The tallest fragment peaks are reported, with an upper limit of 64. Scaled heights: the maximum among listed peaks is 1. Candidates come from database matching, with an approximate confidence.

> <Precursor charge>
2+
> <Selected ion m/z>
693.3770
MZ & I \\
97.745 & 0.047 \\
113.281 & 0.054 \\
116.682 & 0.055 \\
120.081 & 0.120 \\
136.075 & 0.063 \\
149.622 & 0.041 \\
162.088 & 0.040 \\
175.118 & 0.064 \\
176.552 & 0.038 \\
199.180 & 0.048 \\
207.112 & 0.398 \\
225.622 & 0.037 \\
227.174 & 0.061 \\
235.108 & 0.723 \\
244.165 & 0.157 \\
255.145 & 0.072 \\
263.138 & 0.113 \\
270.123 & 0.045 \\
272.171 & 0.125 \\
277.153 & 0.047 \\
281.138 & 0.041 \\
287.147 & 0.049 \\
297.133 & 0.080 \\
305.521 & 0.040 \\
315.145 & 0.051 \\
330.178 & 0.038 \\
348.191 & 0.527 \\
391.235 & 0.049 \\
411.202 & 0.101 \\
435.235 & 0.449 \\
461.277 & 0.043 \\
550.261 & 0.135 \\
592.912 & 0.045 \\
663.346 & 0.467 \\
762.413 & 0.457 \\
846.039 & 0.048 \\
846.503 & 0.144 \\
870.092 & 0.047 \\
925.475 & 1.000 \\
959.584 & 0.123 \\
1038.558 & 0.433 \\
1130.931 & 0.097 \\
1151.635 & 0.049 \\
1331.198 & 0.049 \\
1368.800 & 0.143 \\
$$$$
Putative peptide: SFLLYVLDYPR (near certain, 99%)
Mods: none | Formula: C68H100N14O17 | Calculated mass: 1384.7391 Da | Matched intensity: 77% | Bonds covered: 9 of 10 | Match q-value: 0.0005 | Protein match: Gliding motility-associated C-terminal domain-containing protein (SAMN05444388_102510, A0A1M5JFP3) | Protein positions: 691-701 | Protein's organism: Flavobacterium johnsoniae | Neutral mass: 1384.739 Da | Specificity: one end was not made by the enzyme
Assigned peaks: imm(F) (120.081), imm(Y) (136.075), y1 (175.118), internal LL-CO (199.180), a2 (207.112), internal LL (227.174), b2 (235.108), y2-NH3 (255.145), internal YV (263.138), y2 (272.171), internal LY (277.153), b3-H2O (330.178), b3 (348.191), y3 (435.235), b4 (461.277), y4 (550.261), y5 (663.346), y6 (762.413), y7 (925.475), y8 (1038.558), y9 (1151.635)

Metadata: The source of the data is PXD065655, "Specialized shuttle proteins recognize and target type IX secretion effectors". The sample material stems from Flavobacterium johnsoniae. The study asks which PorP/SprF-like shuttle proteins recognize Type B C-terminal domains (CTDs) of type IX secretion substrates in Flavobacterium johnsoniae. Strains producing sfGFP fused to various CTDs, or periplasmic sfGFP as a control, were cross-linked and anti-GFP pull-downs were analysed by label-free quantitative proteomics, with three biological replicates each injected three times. Recorded for this sample: strain: CJ1827 (streptomycin-resistant derivative of ATCC 17061); material: cell lysate; medium: Casitone Yeast Extract (CYE); extract: anti-GFP co-immunoprecipitation after DSSO cross-linking. Proteolysis was carried out with trypsin. Measured on Q Exactive Plus. Processing: isotope clusters collapsed and converted to charge 1; other peaks left as measured.